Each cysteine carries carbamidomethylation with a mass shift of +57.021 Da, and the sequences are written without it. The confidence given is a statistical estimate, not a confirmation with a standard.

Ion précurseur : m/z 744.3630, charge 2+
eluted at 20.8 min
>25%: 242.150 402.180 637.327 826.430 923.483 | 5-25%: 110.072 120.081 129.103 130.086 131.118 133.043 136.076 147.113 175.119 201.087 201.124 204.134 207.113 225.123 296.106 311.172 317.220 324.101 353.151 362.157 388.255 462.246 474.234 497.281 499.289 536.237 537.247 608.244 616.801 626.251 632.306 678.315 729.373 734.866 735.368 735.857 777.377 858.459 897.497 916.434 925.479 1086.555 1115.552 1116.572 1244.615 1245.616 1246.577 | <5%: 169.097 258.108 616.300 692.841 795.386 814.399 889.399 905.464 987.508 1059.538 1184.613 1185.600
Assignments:
147.113	y1 +K
317.220	y3 +AV
388.255	y4 +A
729.373	y7 +PED
826.430	y8 +P
923.483	y9 +P
462.246	y9++
1086.555	y10 +Y
1246.577	y11 +C
242.150	b2 +LQ
402.180	b3 +C
129.103	y1-H2O
130.086	y1-NH3
905.464	y9-H2O
225.123	b2-NH3
735.857	precursor-NH3++
258.108	internal-DAA
296.106	internal-CY-CO
324.101	internal-CY
536.237	internal-PPPED
133.043	C(cam) immonium
136.076	Y immonium
Ranked matches:
* LQCYPPPEDAAVK, confident
PTMs: only the fixed ones
Error: -0.8 ppm
Explained intensity: 54%
Bonds covered: 8 of 12
From protein: AP-2 complex subunit alpha-1 (AP2A1, O95782)
Taxon: Homo sapiens
Observed mass: 1486.711 Da

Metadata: The material is from Homo sapiens. Sample details: run type: fraction series; strain: Hep3B; material: cells; health: hepatocellular carcinoma; method: Q Exactive, data-dependent LC-MS/MS; fraction: fraction 19. MS/MS fragmentation: HCD.